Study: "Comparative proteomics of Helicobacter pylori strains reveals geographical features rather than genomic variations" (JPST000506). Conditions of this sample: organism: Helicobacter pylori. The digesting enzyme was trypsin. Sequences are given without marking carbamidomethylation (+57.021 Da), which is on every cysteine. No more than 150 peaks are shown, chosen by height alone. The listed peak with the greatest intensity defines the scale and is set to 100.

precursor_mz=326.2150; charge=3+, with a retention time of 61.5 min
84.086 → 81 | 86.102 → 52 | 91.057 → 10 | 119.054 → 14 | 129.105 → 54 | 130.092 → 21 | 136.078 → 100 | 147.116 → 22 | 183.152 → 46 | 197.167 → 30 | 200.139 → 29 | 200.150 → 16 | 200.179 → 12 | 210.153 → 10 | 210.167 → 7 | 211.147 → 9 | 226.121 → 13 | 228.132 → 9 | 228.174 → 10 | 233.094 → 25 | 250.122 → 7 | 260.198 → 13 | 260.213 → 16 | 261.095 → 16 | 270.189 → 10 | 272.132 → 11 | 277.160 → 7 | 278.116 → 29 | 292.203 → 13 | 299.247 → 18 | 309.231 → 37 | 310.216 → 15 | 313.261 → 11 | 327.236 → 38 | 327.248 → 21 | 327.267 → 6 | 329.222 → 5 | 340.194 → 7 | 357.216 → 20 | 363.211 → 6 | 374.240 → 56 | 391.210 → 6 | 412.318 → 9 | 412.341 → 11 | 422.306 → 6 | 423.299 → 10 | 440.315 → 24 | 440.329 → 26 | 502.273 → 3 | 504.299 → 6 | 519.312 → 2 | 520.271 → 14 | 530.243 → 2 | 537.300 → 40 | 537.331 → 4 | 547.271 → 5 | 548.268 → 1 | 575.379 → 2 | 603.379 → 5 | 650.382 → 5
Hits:
  KVVLYNIK [0.98]
PTMs: none | Precursor mass error: +11.7 ppm | Explained intensity: 36% | Residues whose order the peaks leave open: K1-V2, I7-K8
Peak annotations:
260.198 y2
374.240 y3
537.300 y4
650.382 y5
228.174 b2
440.329 b4
603.379 b5
357.216 y3-NH3
520.271 y4-NH3
211.147 b2-NH3
309.231 b3-H2O
310.216 b3-NH3
422.306 b4-H2O
423.299 b4-NH3
200.179 a2
299.247 a3
136.078 immonium Y